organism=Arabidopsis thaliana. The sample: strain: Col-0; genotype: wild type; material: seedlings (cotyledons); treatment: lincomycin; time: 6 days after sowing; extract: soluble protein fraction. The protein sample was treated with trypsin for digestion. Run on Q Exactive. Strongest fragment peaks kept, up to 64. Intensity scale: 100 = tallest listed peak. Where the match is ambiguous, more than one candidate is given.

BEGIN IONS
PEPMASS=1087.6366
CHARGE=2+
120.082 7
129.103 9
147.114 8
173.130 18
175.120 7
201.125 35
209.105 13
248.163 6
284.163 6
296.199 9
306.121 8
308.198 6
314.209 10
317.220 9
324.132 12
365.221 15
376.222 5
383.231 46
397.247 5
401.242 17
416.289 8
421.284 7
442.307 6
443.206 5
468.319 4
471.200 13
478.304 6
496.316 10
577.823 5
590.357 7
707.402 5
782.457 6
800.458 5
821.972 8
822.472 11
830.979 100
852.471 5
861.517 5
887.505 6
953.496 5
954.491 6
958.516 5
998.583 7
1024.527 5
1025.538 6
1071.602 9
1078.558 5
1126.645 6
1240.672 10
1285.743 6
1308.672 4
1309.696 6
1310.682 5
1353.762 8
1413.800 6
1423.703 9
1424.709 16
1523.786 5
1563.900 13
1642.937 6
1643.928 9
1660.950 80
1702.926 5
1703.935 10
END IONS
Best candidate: TVLSLPPIINGAHSAITLQTK, probability 99%
PTMs: none
Formula: C98H168N26O29
Precursor mass error: +5.3 ppm
Explained intensity: 65%
Bond coverage: 13 of 20
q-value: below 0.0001
Order not fixed by the main ion series: T1-V2, P7-I8, N10-A12, S14-I16, T17-L18
Fragment matches: 129.103 -> y1-H2O, 147.114 -> y1, 173.130 -> a2, 201.125 -> b2, 209.105 -> internal AH, 248.163 -> y2, 296.199 -> b3-H2O, 308.198 -> internal LPP, 314.209 -> b3, 376.222 -> y3, 383.231 -> b4-H2O, 401.242 -> b4, 421.284 -> internal LPPI, 496.316 -> b5-H2O, 590.357 -> y5, 782.457 -> y15^2+, 821.972 -> y16-H2O^2+, 822.472 -> y16-NH3^2+, 830.979 -> y16^2+, 861.517 -> y8, 998.583 -> y9, 1240.672 -> y12, 1353.762 -> y13, 1563.900 -> y15, 1642.937 -> y16-H2O, 1643.928 -> y16-NH3, 1660.950 -> y16